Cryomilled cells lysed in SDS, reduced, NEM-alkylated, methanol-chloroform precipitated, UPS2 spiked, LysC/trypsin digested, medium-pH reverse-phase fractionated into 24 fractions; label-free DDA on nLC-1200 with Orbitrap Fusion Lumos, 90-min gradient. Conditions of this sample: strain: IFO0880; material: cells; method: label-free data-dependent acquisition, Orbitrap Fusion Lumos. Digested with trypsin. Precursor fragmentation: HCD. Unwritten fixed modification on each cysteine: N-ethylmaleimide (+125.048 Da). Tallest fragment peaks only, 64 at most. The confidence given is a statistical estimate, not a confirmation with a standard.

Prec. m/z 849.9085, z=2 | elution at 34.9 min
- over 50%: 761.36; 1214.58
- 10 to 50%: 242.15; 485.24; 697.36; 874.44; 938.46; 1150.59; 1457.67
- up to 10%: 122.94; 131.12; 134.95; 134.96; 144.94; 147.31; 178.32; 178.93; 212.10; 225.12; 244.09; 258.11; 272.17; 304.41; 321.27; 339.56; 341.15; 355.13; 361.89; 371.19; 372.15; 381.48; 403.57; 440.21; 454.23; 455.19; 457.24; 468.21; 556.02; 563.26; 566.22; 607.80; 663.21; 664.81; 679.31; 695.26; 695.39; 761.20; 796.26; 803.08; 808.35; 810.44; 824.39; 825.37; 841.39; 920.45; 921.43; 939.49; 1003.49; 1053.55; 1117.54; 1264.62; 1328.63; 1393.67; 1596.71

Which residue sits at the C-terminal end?
Arginine (R).

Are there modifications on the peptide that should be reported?
Yes, it carries oxidation on M13.

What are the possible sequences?
IQENPNEIPTGSM(ox)PR
Confidence: confident

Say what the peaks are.
212.10 -> int NP | 225.12 -> b2-17 | 242.15 -> b2 | 244.09 -> int EN | 258.11 -> int QE | 272.17 -> y2 | 341.15 -> int ENP | 371.19 -> b3 | 372.15 -> int QEN | 454.23 -> int PNEI | 455.19 -> int ENPN | 457.24 -> a4 | 468.21 -> b4-17 | 485.24 -> b4 | 563.26 -> y5 | 607.80 -> y11^2+ | 664.81 -> y12^2+ | 679.31 -> b6-17 | 697.36 -> y7-64 | 761.36 -> y7 | 808.35 -> b7-17 | 810.44 -> y8-64 | 825.37 -> b7 | 841.39 -> precursor-17^2+ | 874.44 -> y8 | 920.45 -> b8-18 | 921.43 -> b8-17 | 938.46 -> b8 | 939.49 -> y9-64 | 1003.49 -> y9 | 1117.54 -> y10 | 1150.59 -> y11-64 | 1214.58 -> y11 | 1264.62 -> y12-64 | 1328.63 -> y12 | 1393.67 -> y13-64 | 1457.67 -> y13

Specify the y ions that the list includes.
y2, y5, y7, y8, y9, y10, y11, y12 and y13.

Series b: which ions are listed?
b2, b3, b4, b7 and b8.